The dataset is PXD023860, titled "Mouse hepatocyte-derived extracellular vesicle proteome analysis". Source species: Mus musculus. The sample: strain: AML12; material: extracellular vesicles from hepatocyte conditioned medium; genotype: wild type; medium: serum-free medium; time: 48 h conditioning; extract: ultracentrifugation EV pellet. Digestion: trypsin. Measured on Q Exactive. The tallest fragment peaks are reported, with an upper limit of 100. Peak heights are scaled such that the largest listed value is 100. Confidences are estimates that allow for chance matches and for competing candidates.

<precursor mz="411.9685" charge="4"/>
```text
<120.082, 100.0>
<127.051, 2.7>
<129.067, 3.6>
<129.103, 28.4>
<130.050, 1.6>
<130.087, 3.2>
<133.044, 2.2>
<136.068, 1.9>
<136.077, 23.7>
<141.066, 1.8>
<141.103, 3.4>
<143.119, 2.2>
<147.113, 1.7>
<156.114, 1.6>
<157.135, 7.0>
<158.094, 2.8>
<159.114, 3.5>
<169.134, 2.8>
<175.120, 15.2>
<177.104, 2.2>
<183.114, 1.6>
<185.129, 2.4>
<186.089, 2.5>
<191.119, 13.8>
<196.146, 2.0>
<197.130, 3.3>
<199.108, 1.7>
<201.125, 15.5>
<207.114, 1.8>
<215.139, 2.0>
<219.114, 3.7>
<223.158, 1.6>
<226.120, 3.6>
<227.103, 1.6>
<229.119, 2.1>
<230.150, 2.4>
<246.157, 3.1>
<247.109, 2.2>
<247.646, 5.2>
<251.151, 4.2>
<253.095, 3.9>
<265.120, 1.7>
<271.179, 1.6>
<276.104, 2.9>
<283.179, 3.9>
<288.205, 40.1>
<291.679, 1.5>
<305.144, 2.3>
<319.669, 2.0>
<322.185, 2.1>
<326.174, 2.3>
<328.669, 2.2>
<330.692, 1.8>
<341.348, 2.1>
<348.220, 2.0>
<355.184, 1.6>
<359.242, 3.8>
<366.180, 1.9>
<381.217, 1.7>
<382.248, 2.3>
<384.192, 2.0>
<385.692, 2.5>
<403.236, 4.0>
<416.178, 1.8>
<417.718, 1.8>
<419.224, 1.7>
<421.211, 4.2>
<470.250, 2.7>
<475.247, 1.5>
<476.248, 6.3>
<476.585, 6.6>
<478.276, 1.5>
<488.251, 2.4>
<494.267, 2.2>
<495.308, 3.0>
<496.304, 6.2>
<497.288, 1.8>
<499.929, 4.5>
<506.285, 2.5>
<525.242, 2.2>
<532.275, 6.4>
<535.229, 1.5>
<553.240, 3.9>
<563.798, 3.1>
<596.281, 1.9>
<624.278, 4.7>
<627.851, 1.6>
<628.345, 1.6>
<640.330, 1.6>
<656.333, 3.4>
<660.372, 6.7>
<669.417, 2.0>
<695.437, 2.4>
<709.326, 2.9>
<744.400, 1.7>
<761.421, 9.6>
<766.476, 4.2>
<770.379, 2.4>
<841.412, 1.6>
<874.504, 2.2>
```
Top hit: FAGDKDHLTKEDLR
ID confidence: 0.99
Modifications: none; Elemental formula: C71H113N21O24; Theoretical neutral mass: 1643.8267 Da; Bond coverage: 12 of 13; Protein: Protein S100-A10 (S100a10, P08207); Taxon: Mus musculus
Identified fragments:
  120.08 Imm-F
  129.07 internal-AG
  158.09 y1-NH3
  175.12 y1
  191.12 a2
  197.13 internal-LT-H2O
  201.13 internal-DL-CO
  215.14 internal-LT
  219.11 b2
  223.16 internal-HL-CO
  229.12 internal-DL
  230.15 internal-TK
  251.15 internal-HL
  253.10 internal-DH
  271.18 y2-NH3
  288.21 y2
  330.69 y5++
  366.18 internal-DHL
  381.22 y6++
  403.24 y3
  416.18 internal-GDKD
  476.25 y12+++
  476.59 y12+++ iso1
  497.29 y8-H2O++
  499.93 y13+++
  506.29 y8++
  532.28 y4
  563.80 y9++
  627.85 y10++
  660.37 y5
  744.40 y6-NH3
  761.42 y6
  874.50 y7